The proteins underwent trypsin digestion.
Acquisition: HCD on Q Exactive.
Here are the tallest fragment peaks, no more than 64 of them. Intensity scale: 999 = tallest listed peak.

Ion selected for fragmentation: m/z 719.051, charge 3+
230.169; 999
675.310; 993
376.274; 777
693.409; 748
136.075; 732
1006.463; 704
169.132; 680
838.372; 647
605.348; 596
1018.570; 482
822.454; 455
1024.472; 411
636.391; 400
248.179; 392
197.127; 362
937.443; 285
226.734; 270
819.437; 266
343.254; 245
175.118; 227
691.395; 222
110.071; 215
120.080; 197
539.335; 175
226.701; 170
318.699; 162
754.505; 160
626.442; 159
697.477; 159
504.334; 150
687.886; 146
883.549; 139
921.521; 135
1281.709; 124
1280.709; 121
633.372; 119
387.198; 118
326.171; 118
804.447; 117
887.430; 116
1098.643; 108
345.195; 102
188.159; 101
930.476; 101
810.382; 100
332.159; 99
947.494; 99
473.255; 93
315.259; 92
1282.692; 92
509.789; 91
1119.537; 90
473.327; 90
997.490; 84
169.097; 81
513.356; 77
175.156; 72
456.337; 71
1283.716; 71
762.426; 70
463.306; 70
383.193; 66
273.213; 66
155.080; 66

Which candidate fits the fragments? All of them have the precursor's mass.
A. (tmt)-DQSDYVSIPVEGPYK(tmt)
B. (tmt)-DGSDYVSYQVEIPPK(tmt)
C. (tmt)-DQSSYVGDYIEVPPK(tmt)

A: (tmt)-DQSDYVSIPVEGPYK(tmt).

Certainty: 90%
Ions assigned: 136.075 imm(Y) | 155.080 int GP | 169.132 int PV-CO | 197.127 int PV | 230.169 intact tag | 318.699 y3 2+ | 326.171 int PVE | 345.195 b1 | 376.274 y1 | 383.193 int PVEG | 473.255 b2 | 509.789 y7 2+ | 539.335 y2 | 636.391 y3 | 675.310 b4 | 693.409 y4 | 804.447 y5-H2O | 810.382 a5 | 822.454 y5 | 838.372 b5 | 921.521 y6 | 937.443 b6 | 1006.463 b7-H2O | 1018.570 y7 | 1024.472 b7 | 1119.537 b8-H2O